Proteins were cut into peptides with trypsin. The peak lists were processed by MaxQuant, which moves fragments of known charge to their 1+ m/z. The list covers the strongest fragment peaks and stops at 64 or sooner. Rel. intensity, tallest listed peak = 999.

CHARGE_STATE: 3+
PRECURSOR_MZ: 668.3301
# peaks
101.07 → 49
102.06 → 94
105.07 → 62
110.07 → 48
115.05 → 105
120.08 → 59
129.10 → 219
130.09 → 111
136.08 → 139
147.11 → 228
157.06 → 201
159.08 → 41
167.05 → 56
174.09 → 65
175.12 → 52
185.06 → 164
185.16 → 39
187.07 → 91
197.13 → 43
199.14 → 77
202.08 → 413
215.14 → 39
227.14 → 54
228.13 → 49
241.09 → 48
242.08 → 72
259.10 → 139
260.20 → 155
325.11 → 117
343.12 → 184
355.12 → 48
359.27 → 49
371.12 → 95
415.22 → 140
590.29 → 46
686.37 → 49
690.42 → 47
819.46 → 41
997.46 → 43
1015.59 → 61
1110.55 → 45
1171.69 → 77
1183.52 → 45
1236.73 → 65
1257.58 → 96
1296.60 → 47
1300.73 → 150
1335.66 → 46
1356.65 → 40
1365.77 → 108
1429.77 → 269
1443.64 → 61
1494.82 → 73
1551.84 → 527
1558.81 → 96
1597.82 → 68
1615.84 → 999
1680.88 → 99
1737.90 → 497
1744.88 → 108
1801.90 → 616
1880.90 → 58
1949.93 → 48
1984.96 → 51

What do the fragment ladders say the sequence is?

Neutral precursor mass: 2001.968 Da, from m/z 668.3301 at charge 3+.

The y series goes from the C-terminus, and its starting value is water plus a proton (19.018):
y1 147.11: +128.09 = K
y2 260.20: +113.09 = L/I
y3 359.27: +99.07 = V
y 690.42: +331.15 = a gap (residues unknown)
y 819.46: +129.04 = E
y 1015.59: +196.13 = a gap that could be P + V
y 1171.69: +156.10 = R
y 1300.73: +129.04 = E
y 1429.77: +129.04 = E
y 1558.81: +129.04 = E
y 1615.84: +57.03 = G
y 1744.88: +129.04 = E
y 1801.90: +57.02 = G
What remains between the final y ion and the whole peptide (MH+)? 201.08 = a gap that could be N + S

Here is the b series, read from the N-terminus and starting from a proton (1.007):
b2 202.08: +201.07 = a gap that could be N + S
b3 259.10: +57.02 = G

Sequence with mass gaps: [gap 201.07]GEGEEER[gap 196.13]E[gap 331.15]VLK. Leu and Ile weigh the same, so both are written L.

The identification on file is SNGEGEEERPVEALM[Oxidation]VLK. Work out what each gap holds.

SN weighs 201.075, for the gap of 201.07.
PV weighs 196.121, for the gap of 196.13.
ALM[Oxidation] weighs 331.157, for the gap of 331.15.
Calculated mass 2001.968 Da; observed 2001.968 Da.

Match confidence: almost certain
Identified fragments: 1615.84 y14, 1801.90 y16, 1551.84 y14-CH4SO, 1737.90 y16-CH4SO, 202.08 b2, 1429.77 y12, 147.11 y1, 129.10 y1-H2O, 185.06 b2-NH3, 260.20 y2, 1300.73 y11, 259.10 b3, 130.09 y1-NH3, 1744.88 y15, 1365.77 y12-CH4SO, 1680.88 y15-CH4SO, 1558.81 y13, 371.12 b4-NH3, 102.06 imm(E), 187.07 GE internal, 1171.69 y10, 1494.82 y13-CH4SO, 242.08 b3-NH3, 1597.82 y14-H2O, 174.09 a2, 1236.73 y11-CH4SO, 1015.59 y9, 359.27 y3, 241.09 b3-H2O, 690.42 y6, 197.13 PV internal, 159.08 GE-CO internal, 819.46 y7